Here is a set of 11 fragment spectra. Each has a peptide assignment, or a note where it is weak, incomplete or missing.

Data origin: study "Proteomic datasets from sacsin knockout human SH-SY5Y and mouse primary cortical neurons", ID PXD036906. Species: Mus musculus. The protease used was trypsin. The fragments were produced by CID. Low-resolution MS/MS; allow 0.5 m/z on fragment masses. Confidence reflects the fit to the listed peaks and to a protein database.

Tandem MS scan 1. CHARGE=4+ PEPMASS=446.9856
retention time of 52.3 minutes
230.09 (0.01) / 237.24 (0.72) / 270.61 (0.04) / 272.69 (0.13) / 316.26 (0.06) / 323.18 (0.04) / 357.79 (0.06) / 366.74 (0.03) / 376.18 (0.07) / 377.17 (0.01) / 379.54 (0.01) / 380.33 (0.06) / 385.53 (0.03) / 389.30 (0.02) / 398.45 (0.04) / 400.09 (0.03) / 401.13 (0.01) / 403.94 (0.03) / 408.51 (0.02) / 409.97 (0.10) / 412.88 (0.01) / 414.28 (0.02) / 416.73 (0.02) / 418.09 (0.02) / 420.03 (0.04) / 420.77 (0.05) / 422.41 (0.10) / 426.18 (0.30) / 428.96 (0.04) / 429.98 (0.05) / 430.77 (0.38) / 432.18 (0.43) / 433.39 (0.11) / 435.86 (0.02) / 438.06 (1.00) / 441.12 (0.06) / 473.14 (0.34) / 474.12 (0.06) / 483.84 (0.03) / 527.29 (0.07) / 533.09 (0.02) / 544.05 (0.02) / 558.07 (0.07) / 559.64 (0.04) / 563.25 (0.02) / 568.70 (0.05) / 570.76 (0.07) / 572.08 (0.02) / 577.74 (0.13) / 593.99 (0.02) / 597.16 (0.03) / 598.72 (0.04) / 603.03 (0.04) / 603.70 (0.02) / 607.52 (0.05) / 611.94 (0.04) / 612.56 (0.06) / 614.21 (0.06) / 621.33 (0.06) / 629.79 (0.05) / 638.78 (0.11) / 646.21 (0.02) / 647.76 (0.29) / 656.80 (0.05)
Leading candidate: (+229.16)-GVTASSSS(+79.97)PASAPK(+229.16) (80%); (+229.16)-GVTASSS(+79.97)SPASAPK(+229.16) (10%); (+229.16)-GVTASS(+79.97)SSPASAPK(+229.16) (5%)
Too few site-determining ions to place the modification firmly.
Explained peaks, assuming the first: y2++ = 237.24; y3++ = 272.69; y1+ = 376.18; y1+ iso1 = 377.17; b7++ = 409.97; precursor-H3PO4++++ = 422.41; y2+ = 473.14; y2+ iso1 = 474.12; b10++ = 577.74; b12-H2O++ = 647.76

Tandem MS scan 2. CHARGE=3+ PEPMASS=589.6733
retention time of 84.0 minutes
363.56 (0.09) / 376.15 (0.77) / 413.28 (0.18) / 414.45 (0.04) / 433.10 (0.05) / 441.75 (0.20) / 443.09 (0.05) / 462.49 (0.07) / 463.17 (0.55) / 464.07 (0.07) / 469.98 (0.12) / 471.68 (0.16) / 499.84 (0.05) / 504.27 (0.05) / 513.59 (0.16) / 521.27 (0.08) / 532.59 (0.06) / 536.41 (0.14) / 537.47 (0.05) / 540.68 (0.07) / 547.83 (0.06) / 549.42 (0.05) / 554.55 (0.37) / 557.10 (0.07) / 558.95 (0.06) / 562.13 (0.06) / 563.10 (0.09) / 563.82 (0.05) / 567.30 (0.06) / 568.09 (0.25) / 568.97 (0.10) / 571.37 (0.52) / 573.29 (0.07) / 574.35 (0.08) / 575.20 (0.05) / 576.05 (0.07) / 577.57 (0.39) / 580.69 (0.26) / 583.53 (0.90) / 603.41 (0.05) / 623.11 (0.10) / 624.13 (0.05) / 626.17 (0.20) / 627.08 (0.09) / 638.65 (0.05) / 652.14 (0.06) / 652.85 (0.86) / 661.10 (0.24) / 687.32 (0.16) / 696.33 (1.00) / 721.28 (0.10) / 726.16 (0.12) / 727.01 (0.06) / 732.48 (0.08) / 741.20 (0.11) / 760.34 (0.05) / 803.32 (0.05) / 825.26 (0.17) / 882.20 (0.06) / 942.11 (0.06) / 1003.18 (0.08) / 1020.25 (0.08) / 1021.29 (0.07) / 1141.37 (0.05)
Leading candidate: (+229.16)-VQIGVVGGSDYSK(+229.16) (99%)
Mods: a TMT 6/10/11-plex tag on the N-terminus and a TMT 6/10/11-plex tag on K13
Formula: C73[13C]8H133N17[15N]2O24
Explained intensity: 63%
Explained peaks: b5++ = 363.56; y1+ = 376.15; b6++ = 413.28; b7++ = 441.75; y6++ = 443.09; y2+ = 463.17; y2+ iso1 = 464.07; b8++ = 469.98; y7++ = 471.68; b9++ = 513.59; y8++ = 521.27; b10++ = 571.37; precursor-H2O+++ = 583.53; y3+ = 626.17; y3+ iso1 = 627.08; b11++ = 652.85; b12-H2O++ = 687.32; b12++ = 696.33; b5+ = 726.16; b5+ iso1 = 727.01; y4+ = 741.20; b6+ = 825.26

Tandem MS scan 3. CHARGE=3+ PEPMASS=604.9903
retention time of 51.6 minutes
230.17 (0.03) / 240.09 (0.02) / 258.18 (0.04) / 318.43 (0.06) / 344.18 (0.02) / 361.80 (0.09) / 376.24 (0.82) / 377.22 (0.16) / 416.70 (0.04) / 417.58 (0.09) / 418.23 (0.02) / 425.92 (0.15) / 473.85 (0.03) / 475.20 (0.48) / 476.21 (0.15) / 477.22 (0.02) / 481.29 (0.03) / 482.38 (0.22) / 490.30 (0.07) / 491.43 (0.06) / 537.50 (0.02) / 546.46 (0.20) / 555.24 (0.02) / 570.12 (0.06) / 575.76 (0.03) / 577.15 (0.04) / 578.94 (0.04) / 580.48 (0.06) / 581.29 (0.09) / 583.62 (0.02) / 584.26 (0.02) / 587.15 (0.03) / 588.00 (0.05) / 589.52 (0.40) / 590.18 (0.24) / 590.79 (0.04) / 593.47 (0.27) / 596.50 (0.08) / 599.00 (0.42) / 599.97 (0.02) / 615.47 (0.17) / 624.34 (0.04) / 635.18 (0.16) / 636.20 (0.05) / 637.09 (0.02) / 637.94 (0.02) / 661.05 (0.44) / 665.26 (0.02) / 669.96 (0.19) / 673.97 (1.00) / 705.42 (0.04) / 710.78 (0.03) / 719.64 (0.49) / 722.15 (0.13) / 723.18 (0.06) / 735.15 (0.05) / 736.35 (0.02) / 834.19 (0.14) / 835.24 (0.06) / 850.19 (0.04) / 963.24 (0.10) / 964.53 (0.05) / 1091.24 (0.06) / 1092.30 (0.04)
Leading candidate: (+229.16)-IDYNVEQSC(+57.02)VK(+229.16) (99%)
Mods: a TMT 6/10/11-plex tag on the N-terminus, carbamidomethylation on C9 and a TMT 6/10/11-plex tag on K11
Formula: C73[13C]8H131N17[15N]2O25S
Explained intensity: 60%
Explained peaks: y4++ = 361.80; y1+ = 376.24; y1+ iso1 = 377.22; b5++ = 417.58; y5++ = 425.92; y2+ = 475.20; y2+ iso1 = 476.21; b6++ = 482.38; y6++ = 490.30; b7++ = 546.46; b8++ = 589.52; y8++ = 596.50; precursor-H2O+++ = 599.00; y3+ = 635.18; y3+ iso1 = 636.20; b9++ = 669.96; b10++ = 719.64; y4+ = 722.15; y4+ iso1 = 723.18; b4+ = 735.15; b4+ iso1 = 736.35; b5+ = 834.19; b5+ iso1 = 835.24; y5+ = 850.19; b6+ = 963.24; b7+ = 1091.24; b7+ iso1 = 1092.30

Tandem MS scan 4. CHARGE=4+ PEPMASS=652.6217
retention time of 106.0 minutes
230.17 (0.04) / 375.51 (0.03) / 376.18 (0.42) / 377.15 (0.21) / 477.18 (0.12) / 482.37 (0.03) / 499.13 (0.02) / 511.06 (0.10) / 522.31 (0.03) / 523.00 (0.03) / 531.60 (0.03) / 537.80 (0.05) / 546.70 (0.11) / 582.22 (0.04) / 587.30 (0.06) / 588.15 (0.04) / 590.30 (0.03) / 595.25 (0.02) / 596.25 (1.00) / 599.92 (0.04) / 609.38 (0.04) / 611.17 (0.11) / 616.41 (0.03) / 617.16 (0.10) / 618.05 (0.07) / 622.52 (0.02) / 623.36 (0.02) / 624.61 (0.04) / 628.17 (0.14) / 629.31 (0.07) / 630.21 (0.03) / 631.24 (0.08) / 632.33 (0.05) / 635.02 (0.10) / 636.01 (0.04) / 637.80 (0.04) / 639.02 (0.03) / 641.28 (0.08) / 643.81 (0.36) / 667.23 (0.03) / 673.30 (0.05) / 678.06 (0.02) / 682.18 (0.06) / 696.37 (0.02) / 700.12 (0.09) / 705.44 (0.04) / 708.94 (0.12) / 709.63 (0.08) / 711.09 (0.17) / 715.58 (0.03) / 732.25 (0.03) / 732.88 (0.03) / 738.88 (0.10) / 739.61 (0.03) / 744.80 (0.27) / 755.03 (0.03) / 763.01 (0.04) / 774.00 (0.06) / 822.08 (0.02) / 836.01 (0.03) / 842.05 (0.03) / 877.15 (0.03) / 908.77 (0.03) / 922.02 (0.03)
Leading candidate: (+229.16)-GPDTYNSQVLIESTVIALTK(+229.16) (99%)
Mods: a TMT 6/10/11-plex tag on the N-terminus and a TMT 6/10/11-plex tag on K20
Formula: C111[13C]8H197N25[15N]2O37
Explained intensity: 34%
Explained peaks: y1+ = 376.18; y2+ = 477.18; b3+ = 499.13; y3+ = 590.30; y9++ or b9++ = 596.25; y11-H2O++ = 700.12; y11++ = 708.94

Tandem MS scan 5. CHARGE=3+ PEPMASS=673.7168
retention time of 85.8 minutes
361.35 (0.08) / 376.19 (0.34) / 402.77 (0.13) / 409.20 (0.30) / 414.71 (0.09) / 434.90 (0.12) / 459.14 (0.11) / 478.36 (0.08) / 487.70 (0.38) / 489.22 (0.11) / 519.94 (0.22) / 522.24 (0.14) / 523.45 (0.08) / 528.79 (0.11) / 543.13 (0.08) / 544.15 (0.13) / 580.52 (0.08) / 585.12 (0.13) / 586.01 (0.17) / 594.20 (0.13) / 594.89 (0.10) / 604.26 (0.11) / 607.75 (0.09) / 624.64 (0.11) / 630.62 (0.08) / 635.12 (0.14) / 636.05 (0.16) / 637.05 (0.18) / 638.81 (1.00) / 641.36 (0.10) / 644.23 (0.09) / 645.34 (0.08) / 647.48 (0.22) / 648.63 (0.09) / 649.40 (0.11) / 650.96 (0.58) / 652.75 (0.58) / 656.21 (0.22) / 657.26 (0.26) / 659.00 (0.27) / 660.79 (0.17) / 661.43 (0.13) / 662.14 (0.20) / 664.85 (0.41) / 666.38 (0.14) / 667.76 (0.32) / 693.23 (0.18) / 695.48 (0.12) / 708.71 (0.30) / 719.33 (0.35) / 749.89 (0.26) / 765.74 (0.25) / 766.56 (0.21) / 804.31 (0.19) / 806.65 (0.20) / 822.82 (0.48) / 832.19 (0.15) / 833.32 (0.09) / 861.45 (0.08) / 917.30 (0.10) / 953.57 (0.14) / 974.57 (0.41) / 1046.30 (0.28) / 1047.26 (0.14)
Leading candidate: (+229.16)-LIHQFSTMIDDIK(+229.16) (99%)
Mods: a TMT 6/10/11-plex tag on the N-terminus and a TMT 6/10/11-plex tag on K13
Formula: C86[13C]8H153N19[15N]2O25S
Explained intensity: 23%
Explained peaks: b4++ = 361.35; y1+ = 376.19; b5++ = 434.90; b6++ = 478.36; y2+ = 489.22; b7++ = 528.79; y3+ = 604.26; b9++ = 650.96; precursor-H2O+++ = 667.76; b10++ = 708.71; y4+ = 719.33; b12++ = 822.82

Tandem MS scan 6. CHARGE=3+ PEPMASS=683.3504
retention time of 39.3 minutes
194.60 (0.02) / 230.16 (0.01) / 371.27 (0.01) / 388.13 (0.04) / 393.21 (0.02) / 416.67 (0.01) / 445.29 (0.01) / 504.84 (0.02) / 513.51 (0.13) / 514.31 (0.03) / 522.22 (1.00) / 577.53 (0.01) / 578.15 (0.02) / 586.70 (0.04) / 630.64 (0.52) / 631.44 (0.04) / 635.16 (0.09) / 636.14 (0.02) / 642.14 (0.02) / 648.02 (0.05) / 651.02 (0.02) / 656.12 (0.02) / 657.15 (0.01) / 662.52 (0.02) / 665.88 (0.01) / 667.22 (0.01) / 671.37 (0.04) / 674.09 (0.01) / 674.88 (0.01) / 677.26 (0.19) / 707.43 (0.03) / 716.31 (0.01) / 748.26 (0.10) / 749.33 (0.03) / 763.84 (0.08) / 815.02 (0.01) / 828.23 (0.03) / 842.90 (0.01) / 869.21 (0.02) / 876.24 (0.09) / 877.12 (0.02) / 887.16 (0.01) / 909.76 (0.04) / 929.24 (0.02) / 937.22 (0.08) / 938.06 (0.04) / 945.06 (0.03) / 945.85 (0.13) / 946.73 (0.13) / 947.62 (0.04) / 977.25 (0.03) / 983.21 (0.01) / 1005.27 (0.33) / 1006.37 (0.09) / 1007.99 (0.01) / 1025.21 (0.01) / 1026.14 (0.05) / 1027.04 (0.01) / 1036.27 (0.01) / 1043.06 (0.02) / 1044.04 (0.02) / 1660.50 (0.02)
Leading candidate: (+229.16)-YELLQEPGGGGGSGEGRR (99%)
Mods: a TMT 6/10/11-plex tag on the N-terminus
Formula: C83[13C]4H139N26[15N]O30
Explained intensity: 61%
Explained peaks: y3+ = 388.13; b1+ = 393.21; y12-H2O++ or y12-NH3++ = 513.51; y12++ or b2+ = 522.22; y13++ = 586.70; b3+ = 635.16; b3+ iso1 = 636.14; y14++ = 651.02; precursor-H2O+++ = 677.26; y15++ = 707.43; b4+ = 748.26; b4+ iso1 = 749.33; y16++ = 763.84; y17++ = 828.23; b5+ = 876.24; b5+ iso1 = 877.12; y11-NH3+ = 929.24; b17++ = 937.22; b6+ = 1005.27; b6+ iso1 = 1006.37

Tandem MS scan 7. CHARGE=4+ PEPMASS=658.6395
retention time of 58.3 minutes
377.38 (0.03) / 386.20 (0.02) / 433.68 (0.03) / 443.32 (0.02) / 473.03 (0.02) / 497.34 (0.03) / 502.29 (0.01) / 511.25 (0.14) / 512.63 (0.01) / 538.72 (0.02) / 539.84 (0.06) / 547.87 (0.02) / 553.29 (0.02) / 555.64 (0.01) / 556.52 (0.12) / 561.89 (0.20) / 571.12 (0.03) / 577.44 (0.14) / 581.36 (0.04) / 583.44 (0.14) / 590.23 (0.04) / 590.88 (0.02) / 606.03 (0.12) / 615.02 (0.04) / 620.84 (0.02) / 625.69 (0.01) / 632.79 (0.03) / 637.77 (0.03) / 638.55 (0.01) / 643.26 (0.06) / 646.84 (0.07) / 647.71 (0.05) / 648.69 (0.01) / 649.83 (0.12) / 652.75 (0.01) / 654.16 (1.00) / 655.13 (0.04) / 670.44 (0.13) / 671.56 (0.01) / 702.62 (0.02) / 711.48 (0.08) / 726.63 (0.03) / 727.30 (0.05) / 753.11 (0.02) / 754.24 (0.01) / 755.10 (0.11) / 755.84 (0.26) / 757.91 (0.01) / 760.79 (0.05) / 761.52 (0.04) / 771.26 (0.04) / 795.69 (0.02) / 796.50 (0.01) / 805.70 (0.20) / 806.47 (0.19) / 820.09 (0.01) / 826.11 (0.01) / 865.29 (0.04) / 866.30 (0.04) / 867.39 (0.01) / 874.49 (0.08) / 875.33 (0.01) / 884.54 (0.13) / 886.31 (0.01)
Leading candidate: (+229.16)-NVQVTLHTGLEVPTNLGRPK(+229.16) (99%)
Mods: a TMT 6/10/11-plex tag on the N-terminus and a TMT 6/10/11-plex tag on K20
Formula: C111[13C]8H201N31[15N]2O33
Explained intensity: 56%
Explained peaks: b7++ = 511.25; b3-H2O+ = 553.29; y8++ = 556.52; b8++ = 561.89; y14+++ = 583.44; y9++ = 606.03; b10++ = 646.84; precursor-H2O++++ = 654.16; b4+ or y10++ = 670.44; b11++ = 711.48; y12++ = 755.84; y14++ = 874.49; b6+ = 884.54

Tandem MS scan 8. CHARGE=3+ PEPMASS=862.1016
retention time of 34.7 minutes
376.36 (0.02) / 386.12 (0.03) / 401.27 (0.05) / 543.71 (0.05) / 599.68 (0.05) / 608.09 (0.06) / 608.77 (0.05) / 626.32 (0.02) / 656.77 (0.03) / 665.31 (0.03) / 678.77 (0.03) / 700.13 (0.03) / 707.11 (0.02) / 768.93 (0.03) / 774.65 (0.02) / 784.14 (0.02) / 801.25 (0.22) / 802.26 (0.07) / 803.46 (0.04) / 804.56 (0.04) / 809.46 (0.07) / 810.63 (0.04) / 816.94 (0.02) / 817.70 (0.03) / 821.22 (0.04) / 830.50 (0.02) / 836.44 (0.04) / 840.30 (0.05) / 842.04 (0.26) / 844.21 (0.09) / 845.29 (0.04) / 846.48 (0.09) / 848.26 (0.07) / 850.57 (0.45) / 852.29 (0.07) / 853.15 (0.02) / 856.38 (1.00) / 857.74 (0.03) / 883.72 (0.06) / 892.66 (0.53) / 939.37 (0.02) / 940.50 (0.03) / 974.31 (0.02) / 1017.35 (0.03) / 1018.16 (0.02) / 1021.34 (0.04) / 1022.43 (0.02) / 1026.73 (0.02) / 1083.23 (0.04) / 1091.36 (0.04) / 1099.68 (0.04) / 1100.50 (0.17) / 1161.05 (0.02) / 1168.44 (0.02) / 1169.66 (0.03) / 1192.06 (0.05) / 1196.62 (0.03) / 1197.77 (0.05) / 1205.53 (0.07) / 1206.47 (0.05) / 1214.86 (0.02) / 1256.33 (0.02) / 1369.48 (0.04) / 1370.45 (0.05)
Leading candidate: (+229.16)-RGVSGDREENSFSLNSSISSAR (99%)
Mods: a TMT 6/10/11-plex tag on the N-terminus
Formula: C102[13C]4H175N34[15N]O40
Explained intensity: 43%
Explained peaks: b6+ = 801.25; b6+ iso1 = 802.26; precursor-H2O+++ = 856.38; y16++ = 892.66; b7-NH3+ = 940.50; b17++ = 1026.73; b18++ = 1083.23; y21++ = 1100.50

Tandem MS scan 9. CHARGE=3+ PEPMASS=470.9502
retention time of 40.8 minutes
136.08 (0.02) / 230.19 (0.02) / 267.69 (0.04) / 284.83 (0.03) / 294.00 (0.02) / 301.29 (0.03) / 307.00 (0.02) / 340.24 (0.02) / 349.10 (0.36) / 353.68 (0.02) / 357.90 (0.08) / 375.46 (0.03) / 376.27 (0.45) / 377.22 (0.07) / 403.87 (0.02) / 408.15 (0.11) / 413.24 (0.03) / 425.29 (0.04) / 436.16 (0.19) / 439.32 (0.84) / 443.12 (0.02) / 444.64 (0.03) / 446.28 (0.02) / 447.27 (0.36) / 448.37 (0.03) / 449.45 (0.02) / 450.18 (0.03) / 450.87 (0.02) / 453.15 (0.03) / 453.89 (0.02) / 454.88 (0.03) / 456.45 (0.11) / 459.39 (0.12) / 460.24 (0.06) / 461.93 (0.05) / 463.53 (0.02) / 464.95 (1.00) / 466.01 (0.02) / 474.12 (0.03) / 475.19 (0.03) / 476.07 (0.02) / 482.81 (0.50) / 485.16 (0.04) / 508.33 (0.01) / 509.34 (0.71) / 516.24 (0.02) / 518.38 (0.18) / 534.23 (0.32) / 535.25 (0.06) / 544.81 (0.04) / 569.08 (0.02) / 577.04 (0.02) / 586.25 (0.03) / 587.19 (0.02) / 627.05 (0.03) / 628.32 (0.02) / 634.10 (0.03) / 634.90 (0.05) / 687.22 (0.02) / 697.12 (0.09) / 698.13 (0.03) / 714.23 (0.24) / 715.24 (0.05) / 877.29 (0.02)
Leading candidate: (+229.16)-AALTQYSAK(+229.16) (99%)
Mods: a TMT 6/10/11-plex tag on the N-terminus and a TMT 6/10/11-plex tag on K9
Formula: C58[13C]8H109N13[15N]2O18
Explained intensity: 77%
Explained peaks: immonium Y = 136.08; y4++ = 349.10; y1+ = 376.27; y1+ iso1 = 377.22; y5++ = 413.24; b6++ = 439.32; y2+ = 447.27; y2+ iso1 = 448.37; precursor-H2O+++ = 464.95; b7++ = 482.81; b3+ = 485.16; b8-H2O++ = 509.34; b8++ = 518.38; y3+ = 534.23; y3+ iso1 = 535.25; b4+ = 586.25; b4+ iso1 = 587.19; y4+ = 697.12; y4+ iso1 = 698.13; b5+ = 714.23; b5+ iso1 = 715.24; b6+ = 877.29

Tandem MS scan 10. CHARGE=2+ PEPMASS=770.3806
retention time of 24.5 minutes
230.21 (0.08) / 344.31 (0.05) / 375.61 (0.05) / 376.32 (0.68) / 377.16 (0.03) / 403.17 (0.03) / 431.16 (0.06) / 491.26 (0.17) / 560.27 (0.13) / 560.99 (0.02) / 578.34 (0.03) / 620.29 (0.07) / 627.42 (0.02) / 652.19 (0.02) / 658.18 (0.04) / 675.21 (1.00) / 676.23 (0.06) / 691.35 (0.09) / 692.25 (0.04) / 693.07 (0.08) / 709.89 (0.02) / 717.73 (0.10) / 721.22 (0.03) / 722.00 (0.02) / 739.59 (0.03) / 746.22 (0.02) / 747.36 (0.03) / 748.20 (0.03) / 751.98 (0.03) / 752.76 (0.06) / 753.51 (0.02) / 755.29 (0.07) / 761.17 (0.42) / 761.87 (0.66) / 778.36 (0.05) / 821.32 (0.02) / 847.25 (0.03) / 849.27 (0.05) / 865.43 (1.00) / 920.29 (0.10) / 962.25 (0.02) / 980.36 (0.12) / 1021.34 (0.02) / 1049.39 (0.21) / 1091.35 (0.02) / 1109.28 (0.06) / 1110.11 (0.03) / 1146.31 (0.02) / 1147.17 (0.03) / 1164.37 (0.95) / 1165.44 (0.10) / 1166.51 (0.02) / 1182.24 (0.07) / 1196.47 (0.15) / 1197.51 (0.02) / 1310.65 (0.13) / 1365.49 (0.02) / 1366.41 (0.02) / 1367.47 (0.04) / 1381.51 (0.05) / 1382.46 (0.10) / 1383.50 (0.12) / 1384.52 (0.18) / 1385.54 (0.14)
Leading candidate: (+229.16)-NSEDSSAEDK(+229.16) (99%)
Mods: a TMT 6/10/11-plex tag on the N-terminus and a TMT 6/10/11-plex tag on K10
Formula: C56[13C]8H104N14[15N]2O27
Explained intensity: 68%
Explained peaks: y1+ = 376.32; y1+ iso1 = 377.16; a2+ = 403.17; b2+ = 431.16; y2+ = 491.26; b3+ = 560.27; y3+ = 620.29; b4-NH3+ = 658.18; b4+ = 675.21; b4+ iso1 = 676.23; y4+ = 691.35; y4+ iso1 = 692.25; precursor-H2O++ = 761.17; y5+ = 778.36; b6+ = 849.27; y6+ = 865.43; b7+ = 920.29; y7+ = 980.36; b8+ = 1049.39; b9+ = 1164.37; b9+ iso1 = 1165.44; y9+ = 1196.47; y9+ iso1 = 1197.51

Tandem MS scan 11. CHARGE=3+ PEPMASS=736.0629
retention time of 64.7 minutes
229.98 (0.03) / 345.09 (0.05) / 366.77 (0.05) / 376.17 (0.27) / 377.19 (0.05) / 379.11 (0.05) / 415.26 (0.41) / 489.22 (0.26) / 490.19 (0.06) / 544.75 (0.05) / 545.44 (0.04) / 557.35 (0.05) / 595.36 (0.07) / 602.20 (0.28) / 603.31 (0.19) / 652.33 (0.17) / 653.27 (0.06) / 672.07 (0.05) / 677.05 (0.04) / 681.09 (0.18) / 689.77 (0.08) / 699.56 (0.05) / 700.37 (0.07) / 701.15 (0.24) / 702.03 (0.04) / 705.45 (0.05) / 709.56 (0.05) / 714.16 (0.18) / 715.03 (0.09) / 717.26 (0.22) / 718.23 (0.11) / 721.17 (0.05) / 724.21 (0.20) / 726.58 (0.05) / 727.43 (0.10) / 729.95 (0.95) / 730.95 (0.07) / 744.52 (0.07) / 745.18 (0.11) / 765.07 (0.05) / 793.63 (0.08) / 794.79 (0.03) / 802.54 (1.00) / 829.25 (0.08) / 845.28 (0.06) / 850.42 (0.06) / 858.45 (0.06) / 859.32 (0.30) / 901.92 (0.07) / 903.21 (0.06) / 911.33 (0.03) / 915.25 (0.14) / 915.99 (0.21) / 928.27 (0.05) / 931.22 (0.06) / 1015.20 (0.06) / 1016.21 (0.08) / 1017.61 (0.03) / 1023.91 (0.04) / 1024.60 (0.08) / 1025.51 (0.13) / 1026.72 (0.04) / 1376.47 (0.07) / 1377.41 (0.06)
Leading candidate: (+229.16)-DRVNDVC(+57.02)TNGQDLIK(+229.16) via the M+1 peak (90%)
Mods: a TMT 6/10/11-plex tag on the N-terminus, carbamidomethylation on C7 and a TMT 6/10/11-plex tag on K15
Formula: C86[13C]8H159N25[15N]2O31S
Explained intensity: 67%
Explained peaks: b1+ = 345.09; y1+ = 376.17; y1+ iso1 = 377.19; b5++ = 415.26; y2+ = 489.22; y2+ iso1 = 490.19; b7++ = 544.75; b8++ = 595.36; y3+ = 602.20; b9++ = 652.33; b10++ = 681.09; b4+ = 714.16; b4+ iso1 = 715.03; y4+ = 717.26; y4+ iso1 = 718.23; precursor-H2O+++ = 729.95; b11++ = 745.18; b12-NH3++ or b12-H2O++ = 793.63; b12++ = 802.54; b5+ = 829.25; y5+ = 845.28; b13++ = 859.32; b6-NH3+ = 911.33; b14++ = 915.25; b6+ = 928.27; y10+ = 1376.47; y10+ iso1 = 1377.41